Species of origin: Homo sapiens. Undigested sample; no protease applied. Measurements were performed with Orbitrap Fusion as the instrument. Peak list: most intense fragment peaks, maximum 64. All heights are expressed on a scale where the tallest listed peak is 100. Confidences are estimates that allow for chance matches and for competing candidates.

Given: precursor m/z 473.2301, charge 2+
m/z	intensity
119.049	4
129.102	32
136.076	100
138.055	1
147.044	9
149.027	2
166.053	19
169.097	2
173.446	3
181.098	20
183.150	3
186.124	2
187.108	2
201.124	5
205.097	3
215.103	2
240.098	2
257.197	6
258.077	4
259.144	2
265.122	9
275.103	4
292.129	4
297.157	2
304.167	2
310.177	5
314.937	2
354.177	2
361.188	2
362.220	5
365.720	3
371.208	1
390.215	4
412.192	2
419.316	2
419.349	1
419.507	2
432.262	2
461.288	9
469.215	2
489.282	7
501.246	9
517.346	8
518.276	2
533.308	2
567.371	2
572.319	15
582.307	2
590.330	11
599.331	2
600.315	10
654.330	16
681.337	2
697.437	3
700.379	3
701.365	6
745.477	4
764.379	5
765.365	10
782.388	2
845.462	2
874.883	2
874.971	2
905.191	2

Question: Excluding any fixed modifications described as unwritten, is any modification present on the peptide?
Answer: Yes, the following: oxidation on M8.

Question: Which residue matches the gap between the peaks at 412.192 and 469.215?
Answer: Here the gap is 57.023, a match for glycine (G) with its residue mass of 57.021.

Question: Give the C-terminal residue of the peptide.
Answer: Methionine (M)

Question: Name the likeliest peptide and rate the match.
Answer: YQGKGFVM(ox) [near certain]

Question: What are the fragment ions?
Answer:
ion	m/z
y1	166.05
y2	265.12
y3	412.19
y4	469.22
y6	654.33
y7	782.39
b2	292.13
b6	681.34
y2-CH4SO	201.12
y5-CH4SO	533.31
y6-CH4SO	590.33
y7-NH3	765.37
b2-NH3	275.10
internal GK	186.12
internal GF	205.10
internal GFV	304.17
internal GKGF	390.22
internal KGFV	432.26
imm. Y	136.08

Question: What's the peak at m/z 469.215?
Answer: At m/z 469.215: y4, corresponding to the last 4 residues (GFVM), charge 1+.

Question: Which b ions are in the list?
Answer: b2 and b6.

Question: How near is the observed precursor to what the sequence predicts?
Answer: By calculation the m/z is 473.2286, which means an error of +3.2 ppm.

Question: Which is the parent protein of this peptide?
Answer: Nectin-2 (NECTIN2, Q92692), residues 525 to 532.